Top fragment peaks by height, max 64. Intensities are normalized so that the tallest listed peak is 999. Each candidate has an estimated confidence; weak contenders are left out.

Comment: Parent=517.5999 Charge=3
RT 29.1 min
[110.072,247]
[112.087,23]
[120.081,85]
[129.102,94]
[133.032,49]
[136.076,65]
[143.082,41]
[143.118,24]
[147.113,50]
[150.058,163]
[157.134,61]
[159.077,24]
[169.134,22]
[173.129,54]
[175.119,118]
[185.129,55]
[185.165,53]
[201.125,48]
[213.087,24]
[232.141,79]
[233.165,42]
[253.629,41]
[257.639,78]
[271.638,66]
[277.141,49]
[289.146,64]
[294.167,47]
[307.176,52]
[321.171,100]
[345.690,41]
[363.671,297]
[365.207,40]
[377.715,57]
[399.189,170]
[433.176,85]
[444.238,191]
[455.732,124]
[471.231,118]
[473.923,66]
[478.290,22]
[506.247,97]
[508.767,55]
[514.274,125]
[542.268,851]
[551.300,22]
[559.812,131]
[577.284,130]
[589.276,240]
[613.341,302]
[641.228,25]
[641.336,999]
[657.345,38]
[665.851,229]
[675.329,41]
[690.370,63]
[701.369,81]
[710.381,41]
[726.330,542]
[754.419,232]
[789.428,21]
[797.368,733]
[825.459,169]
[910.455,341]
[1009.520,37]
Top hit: GRGEAAVLAHRPDAM
Estimated probability: 0.99
Modifications: none
Monoisotopic mass: 1549.7783 Da
Cleavages seen: 9 of 14
From protein: NAD-dependent epimerase/dehydratase (Pden_0492, A1AZB0)
Position in protein: 135-149
Species: Paracoccus denitrificans
Precursor neutral mass: 1549.778 Da
Termini: one end was not made by the enzyme
Order not shown by the fragments: G1-A5, P12-D13
Assigned peaks:
110.072,immonium H
112.087,immonium R-NH3
143.082,internal-AA
150.058,y(1)
157.134,internal-LA-CO
185.129,internal-LA
213.087,internal-PD
271.638,b(6)++
294.167,internal-HR
321.171,b(7)++
363.671,y(6)++
365.207,internal-AHR
377.715,b(8)++
399.189,y(7)++
433.176,y(4)
455.732,y(8)++
471.231,b(5)
478.290,internal-LAHR
506.247,internal-HRPD
514.274,a(6)
542.268,b(6)
551.300,b(11)-NH3++
559.812,b(11)++
589.276,y(5)
613.341,a(7)
641.336,b(7)
657.345,b(13)-NH3++
665.851,b(13)++
701.369,b(14)++
726.330,y(6)
754.419,b(8)
797.368,y(7)
825.459,b(9)
910.455,y(8)
1009.520,y(9)

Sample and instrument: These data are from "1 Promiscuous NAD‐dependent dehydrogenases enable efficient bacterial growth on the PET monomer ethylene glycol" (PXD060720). Organism: Paracoccus denitrificans SD1. Recorded for this sample: material: cells. Enzymatic digestion was performed using trypsin. The spectra come from Orbitrap Exploris 480, and fragmentation was by HCD.